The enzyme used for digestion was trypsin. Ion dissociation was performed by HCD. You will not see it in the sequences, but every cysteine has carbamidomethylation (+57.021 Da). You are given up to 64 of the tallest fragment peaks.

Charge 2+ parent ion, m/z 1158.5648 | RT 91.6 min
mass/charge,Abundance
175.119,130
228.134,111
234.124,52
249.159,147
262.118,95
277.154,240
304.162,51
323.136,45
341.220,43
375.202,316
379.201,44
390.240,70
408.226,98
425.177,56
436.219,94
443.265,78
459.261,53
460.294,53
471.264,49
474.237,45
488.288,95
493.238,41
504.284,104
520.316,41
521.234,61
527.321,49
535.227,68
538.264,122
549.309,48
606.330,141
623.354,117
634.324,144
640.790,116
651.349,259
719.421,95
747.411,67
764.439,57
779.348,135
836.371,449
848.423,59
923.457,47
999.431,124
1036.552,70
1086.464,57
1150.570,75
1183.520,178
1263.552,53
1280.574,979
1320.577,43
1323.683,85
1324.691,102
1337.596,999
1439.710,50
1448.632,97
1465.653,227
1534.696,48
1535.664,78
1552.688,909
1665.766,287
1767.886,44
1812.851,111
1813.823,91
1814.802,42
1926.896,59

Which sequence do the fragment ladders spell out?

In neutral form, the 2+ precursor at m/z 1158.5648 has a mass of 2315.115 Da.

y series, C-terminal end first, starting from the mass of water plus a proton (19.018):
y1 175.119: +156.101 = R
y2 304.162: +129.043 = E
y3 375.202: +71.040 = A
y4 535.227: +160.025 = C(+57.02)
y6 779.348: +244.121 = a gap that could be F + P, or L/I + M
y7 836.371: +57.023 = G
y8 999.431: +163.060 = Y
y9 1086.464: +87.033 = S
y10 1183.520: +97.056 = P
y11 1280.574: +97.054 = P
y12 1337.596: +57.022 = G
y13 1465.653: +128.057 = Q
y14 1552.688: +87.035 = S
y15 1665.766: +113.078 = L/I
y16 1812.851: +147.085 = F
y17 1926.896: +114.045 = N
Taking the last y ion from MH+ leaves 389.23 = a stretch of undetermined residues

Reading the b ions from the N-terminus, with a proton (1.007) as the start:
b2 277.154: +276.147 = a gap that could be L/I + Y
b3 390.240: +113.086 = L/I
b4 504.284: +114.044 = N
b5 651.349: +147.065 = F
b6 764.439: +113.090 = L/I
b(n) 1036.552: +272.113 = a stretch of undetermined residues

So far the sequence reads <gap 276.147>LNFLSQGPPSYG<gap 244.121>CAER, with masses in place of the unread parts. L stands for leucine or isoleucine, which have the same mass.

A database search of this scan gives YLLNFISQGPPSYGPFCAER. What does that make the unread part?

276.147: YL, 276.147 by calculation
244.121: PF, 244.121 by calculation
Whole peptide: calculated 2315.104 Da, measured 2315.115.

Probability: 99%
Fragment assignments: 175.12 [y1], 228.13 [internal-LN], 234.12 [internal-NF-CO], 249.16 [a2], 262.12 [internal-NF], 277.15 [b2], 304.16 [y2], 341.22 [internal-LLN], 375.20 [y3], 390.24 [b3], 488.29 [internal-LLNF], 504.28 [b4], 535.23 [y4], 623.35 [a5], 634.32 [b5-NH3], 640.79 [y11++], 651.35 [b5], 747.41 [b6-NH3], 764.44 [b6], 779.35 [y6], 836.37 [y7], 999.43 [y8], 1036.55 [b9], 1086.46 [y9], 1183.52 [y10], 1263.55 [y11-NH3], 1280.57 [y11], 1320.58 [y12-NH3], 1337.60 [y12], 1448.63 [y13-NH3], 1465.65 [y13], 1535.66 [y14-NH3], 1552.69 [y14], 1665.77 [y15], 1812.85 [y16], 1926.90 [y17]